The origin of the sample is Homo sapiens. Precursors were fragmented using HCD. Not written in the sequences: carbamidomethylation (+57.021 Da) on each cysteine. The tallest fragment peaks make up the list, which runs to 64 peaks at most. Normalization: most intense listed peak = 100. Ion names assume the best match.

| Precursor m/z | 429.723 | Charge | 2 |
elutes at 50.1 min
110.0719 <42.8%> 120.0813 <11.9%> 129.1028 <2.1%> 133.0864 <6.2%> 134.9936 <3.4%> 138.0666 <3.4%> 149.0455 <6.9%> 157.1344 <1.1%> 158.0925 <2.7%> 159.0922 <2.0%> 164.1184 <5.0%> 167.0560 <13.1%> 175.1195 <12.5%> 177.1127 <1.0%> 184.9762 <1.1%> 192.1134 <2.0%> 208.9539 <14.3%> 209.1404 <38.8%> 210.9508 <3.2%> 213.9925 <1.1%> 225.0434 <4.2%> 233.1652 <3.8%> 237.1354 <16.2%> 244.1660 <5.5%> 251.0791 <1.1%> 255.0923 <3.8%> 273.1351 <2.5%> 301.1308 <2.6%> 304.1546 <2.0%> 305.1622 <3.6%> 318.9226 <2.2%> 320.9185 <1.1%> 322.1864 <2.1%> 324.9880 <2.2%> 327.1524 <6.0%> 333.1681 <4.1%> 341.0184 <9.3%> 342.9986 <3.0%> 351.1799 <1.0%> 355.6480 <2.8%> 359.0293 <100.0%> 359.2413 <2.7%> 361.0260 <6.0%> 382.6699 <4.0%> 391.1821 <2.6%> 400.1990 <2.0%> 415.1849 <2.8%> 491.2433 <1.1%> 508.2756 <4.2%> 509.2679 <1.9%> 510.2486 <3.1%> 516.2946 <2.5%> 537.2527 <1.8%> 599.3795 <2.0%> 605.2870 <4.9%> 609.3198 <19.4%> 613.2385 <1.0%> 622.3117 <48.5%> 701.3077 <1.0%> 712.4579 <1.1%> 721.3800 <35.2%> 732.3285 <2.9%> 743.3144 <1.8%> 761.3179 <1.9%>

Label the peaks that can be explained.
m/z 175.12: y1 +R
m/z 322.19: y2 +F
m/z 508.28: y3 +W
m/z 622.31: y4 +N
m/z 721.38: y5 +V
m/z 237.14: b2 +HV
m/z 351.18: b3 +N
m/z 537.25: b4 +W
m/z 158.09: y1-17
m/z 305.16: y2-17
m/z 491.24: y3-17
m/z 605.29: y4-17
m/z 333.17: b3-18
m/z 209.14: a2
m/z 273.14: internal NW-28
m/z 301.13: internal NW
m/z 400.20: internal VNW
m/z 110.07: imm(H)
m/z 120.08: imm(F)
m/z 159.09: imm(W)

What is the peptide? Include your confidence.
#1 HVNWFR - 0.98

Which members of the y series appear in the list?
y1, y2, y3, y4 and y5.

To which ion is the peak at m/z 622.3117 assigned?
It is y4 at m/z 622.3117: the last 4 residues (NWFR), charge 1+.

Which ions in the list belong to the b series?
b2, b3 and b4.

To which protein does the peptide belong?
Phosphoenolpyruvate carboxykinase, cytosolic [GTP] (PCK1, P35558), residues 513 to 518 (not unique: other genes encoding it, 1).